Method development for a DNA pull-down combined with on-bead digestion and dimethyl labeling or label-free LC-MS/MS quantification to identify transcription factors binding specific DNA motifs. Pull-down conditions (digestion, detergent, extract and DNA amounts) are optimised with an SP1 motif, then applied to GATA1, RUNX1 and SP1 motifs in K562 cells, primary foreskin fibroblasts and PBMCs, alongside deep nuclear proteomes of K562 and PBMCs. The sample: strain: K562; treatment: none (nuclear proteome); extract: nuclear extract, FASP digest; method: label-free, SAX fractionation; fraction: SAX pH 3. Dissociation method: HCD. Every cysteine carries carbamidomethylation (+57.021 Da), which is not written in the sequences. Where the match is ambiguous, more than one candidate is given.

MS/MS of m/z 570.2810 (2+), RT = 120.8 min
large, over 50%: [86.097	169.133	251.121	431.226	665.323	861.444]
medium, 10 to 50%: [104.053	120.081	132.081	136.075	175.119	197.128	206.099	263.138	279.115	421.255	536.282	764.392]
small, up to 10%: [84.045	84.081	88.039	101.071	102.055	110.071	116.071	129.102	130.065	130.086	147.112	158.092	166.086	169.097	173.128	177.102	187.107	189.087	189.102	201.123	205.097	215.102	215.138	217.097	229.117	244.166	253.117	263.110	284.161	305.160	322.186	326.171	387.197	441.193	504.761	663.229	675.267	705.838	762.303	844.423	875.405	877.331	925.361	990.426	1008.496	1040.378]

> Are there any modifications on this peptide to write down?
No, nothing to report.

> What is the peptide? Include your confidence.
1) MFPVEDVFR (prob. 99%)

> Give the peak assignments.
84.045 -> imm(E-18); 88.039 -> imm(D); 102.055 -> imm(E); 104.053 -> imm(M); 120.081 -> imm(F); 158.092 -> y1-17; 169.133 -> PV-28 internal; 175.119 -> y1; 187.107 -> DV-28 internal; 197.128 -> PV internal; 201.123 -> VE-28 internal; 215.102 -> DV internal; 229.117 -> VE internal; 251.121 -> a2; 279.115 -> b2; 305.160 -> y2-17; 322.186 -> y2; 326.171 -> PVE internal; 421.255 -> y3; 431.226 -> y7^2; 504.761 -> y8^2; 536.282 -> y4; 665.323 -> y5; 764.392 -> y6; 844.423 -> y7-17; 861.444 -> y7

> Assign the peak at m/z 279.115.
The annotation at m/z 279.115 is b2, which stands for the first 2 residues (MF), charge 1+.

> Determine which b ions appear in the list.
b2.

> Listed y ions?
y1, y2, y3, y4, y5, y6, y7 and y8.

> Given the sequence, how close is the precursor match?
-0.6 ppm, based on a calculated m/z of 570.2813.